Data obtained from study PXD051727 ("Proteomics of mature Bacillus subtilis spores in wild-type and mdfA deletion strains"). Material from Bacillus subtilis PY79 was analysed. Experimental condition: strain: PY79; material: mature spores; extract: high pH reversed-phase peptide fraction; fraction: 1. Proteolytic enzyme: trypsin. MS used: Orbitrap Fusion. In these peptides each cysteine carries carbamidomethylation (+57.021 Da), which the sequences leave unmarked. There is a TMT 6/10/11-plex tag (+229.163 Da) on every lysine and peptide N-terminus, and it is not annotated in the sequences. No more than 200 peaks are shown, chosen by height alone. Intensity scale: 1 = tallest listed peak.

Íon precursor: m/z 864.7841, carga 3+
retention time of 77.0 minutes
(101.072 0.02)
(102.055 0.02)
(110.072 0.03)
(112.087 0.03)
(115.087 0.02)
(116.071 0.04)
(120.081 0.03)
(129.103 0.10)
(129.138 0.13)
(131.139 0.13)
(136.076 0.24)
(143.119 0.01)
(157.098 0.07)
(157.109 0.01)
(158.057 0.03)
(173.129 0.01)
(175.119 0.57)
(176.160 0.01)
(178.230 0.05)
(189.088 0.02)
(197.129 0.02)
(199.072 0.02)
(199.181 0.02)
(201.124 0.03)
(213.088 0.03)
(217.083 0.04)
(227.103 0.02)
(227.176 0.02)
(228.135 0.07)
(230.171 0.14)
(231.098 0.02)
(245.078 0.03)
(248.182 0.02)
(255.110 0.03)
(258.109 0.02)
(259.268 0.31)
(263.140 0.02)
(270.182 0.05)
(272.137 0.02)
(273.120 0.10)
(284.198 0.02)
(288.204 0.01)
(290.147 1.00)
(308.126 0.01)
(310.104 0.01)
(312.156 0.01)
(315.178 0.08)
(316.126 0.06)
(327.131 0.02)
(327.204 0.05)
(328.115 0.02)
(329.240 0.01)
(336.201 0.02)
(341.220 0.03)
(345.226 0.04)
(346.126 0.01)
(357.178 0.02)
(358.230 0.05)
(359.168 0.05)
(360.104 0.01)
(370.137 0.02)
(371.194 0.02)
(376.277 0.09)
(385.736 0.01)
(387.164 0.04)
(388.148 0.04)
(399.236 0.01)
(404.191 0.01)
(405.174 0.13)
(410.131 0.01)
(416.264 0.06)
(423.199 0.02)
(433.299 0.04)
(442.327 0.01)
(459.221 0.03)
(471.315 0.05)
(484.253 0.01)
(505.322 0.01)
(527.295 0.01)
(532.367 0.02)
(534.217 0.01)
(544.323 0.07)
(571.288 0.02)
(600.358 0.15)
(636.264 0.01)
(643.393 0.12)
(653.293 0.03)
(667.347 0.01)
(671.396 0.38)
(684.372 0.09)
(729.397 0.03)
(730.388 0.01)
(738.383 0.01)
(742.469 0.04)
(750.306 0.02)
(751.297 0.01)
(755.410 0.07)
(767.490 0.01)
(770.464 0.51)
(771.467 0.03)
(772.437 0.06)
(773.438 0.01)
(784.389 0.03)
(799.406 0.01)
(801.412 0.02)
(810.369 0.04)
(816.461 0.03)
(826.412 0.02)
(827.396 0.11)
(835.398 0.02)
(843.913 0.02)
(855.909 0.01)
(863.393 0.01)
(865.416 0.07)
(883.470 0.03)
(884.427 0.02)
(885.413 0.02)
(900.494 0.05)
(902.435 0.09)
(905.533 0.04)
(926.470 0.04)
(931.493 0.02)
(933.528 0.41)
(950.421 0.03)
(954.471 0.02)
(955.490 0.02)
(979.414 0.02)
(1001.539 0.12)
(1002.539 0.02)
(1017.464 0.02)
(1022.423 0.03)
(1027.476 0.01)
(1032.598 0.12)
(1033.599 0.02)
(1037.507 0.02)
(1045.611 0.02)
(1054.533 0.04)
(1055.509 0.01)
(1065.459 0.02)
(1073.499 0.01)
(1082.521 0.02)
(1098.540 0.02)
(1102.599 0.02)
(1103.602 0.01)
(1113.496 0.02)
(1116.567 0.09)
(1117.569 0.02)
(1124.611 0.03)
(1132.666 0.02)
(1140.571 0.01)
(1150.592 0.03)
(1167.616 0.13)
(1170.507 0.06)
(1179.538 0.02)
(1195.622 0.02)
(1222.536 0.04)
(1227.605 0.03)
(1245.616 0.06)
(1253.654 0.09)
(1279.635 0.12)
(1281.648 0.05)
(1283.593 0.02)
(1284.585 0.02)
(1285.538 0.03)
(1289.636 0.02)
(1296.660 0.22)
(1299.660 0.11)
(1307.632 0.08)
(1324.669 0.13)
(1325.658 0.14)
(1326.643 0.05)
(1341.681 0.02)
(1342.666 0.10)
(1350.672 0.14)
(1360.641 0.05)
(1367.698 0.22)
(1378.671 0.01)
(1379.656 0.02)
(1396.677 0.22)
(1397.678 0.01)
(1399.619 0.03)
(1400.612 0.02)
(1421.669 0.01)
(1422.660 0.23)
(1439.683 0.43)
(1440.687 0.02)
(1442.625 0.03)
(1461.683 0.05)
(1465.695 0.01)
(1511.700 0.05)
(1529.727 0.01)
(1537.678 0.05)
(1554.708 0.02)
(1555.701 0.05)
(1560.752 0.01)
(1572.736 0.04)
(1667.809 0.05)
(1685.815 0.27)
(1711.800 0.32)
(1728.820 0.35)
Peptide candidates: {"QIEAVYVVTDEDTQEVQAGLR": "confident, 99%"}
Chemical formula: C109[13C]4H183N28[15N]O40; Matched intensity: 33%; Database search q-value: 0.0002; Protein: Probable cytosol aminopeptidase (pepA, O32106); Protein positions: 149-169; Taxon: Bacillus subtilis
Annotation:
- y_1, 175.119
- y_2, 288.204
- y_3, 345.226
- y_4, 416.264
- y_5, 544.323
- y_6, 643.393
- y_7, 772.437
- y_8, 900.494
- y_9, 1001.539
- y_10, 1116.567
- y_11, 1245.616
- y_12, 1360.641
- y_13, 1461.683
- y_14, 1560.752
- b_1, 358.230
- b_2, 471.315
- b_3, 600.358
- b_4, 671.396
- b_5, 770.464
- b_6, 933.528
- b_7, 1032.598
- y_1-H2O, 157.109
- y_4-NH3, 399.236
- y_5-NH3, 527.295
- y_7-NH3, 755.410
- y_8-NH3, 883.470
- y_11-H2O, 1227.605
- a_5, 742.469
- a_6, 905.533
- internal-TDE-H2O, 328.115
- internal-TDE, 346.126
- internal-QEV, 357.178
- internal-DED, 360.104
- imm(Q), 101.072
- imm(E), 102.055
- imm(R-NH3), 112.087
- imm(Y), 136.076
- intact tag, 230.171
- reporter, 129.138
- reporter, 131.139
- b_5 isotope, 771.467
- y_7 isotope, 773.438
- y_9 isotope, 1002.539
- b_7 isotope, 1033.599
- y_10 isotope, 1117.569